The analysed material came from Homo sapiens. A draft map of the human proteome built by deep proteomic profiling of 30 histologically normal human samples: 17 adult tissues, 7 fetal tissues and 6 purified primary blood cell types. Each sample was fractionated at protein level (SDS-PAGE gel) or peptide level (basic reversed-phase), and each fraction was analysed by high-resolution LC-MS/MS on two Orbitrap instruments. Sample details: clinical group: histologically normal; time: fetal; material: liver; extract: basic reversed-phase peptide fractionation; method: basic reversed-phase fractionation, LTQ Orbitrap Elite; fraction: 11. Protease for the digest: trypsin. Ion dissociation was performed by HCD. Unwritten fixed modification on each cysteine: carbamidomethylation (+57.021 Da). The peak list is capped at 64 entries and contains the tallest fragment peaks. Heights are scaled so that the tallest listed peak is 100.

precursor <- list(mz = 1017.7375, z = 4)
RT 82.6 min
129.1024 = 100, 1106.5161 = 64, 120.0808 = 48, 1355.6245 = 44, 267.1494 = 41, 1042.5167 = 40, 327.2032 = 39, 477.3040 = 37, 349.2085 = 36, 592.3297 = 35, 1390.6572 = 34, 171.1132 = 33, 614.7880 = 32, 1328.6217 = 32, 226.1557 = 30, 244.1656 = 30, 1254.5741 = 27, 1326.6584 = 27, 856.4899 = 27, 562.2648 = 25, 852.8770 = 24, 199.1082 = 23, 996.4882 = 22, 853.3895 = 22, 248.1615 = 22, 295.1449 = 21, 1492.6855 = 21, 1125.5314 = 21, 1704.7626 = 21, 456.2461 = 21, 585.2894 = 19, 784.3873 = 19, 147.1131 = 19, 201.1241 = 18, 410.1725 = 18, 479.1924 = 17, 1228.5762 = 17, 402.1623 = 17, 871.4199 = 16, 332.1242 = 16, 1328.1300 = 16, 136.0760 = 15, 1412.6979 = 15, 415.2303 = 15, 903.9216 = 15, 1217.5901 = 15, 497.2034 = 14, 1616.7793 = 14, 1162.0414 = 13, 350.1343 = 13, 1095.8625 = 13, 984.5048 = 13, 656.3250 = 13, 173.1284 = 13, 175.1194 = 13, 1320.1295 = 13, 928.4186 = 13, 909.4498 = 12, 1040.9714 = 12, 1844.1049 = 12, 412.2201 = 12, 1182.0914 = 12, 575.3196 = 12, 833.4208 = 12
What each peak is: [(147.1131, "y1"), (248.1615, "y2"), (349.2085, "y3"), (477.3040, "y4"), (592.3297, "y5"), (909.4498, "y8"), (996.4882, "y9"), (1125.5314, "y10"), (1254.5741, "y11"), (1355.6245, "y12"), (1492.6855, "y13"), (1704.7626, "y15"), (852.8770, "y15^2"), (1040.9714, "y18^2"), (1162.0414, "y20^2"), (1328.1300, "y23^2"), (199.1082, "b2"), (327.2032, "b3"), (456.2461, "b4"), (585.2894, "b5"), (656.3250, "b6"), (784.3873, "b7"), (871.4199, "b8"), (984.5048, "b9"), (1228.5762, "b11"), (614.7880, "b11^2"), (1412.6979, "b13"), (1616.7793, "b15"), (1182.0914, "b21^2"), (129.1024, "y1-H2O"), (171.1132, "a2"), (173.1284, "internal SL-CO"), (201.1241, "internal SL"), (226.1557, "internal PK"), (497.2034, "internal HTEE"), (120.0808, "Imm-F"), (1328.6217, "y23^2 isotope")]
Call: TPKEEAQSLEDLAGFKELFQTPDHTEESTTDDKTTK selected as M+1, probability 0.90
Share of listed intensity explained: 62%
Cleavages seen: 25 of 35
Protein match: Proliferation marker protein Ki-67 (MKI67, P46013)
Protein positions: 2065-2100
Protein's organism: Homo sapiens
Measured neutral mass: 4066.921 Da (M+1 peak)
Order taken from the database: T1-P2, E10-D11, L12-A13, G14-F15, E17-L18, F19-T21, P22-D23, T29-D31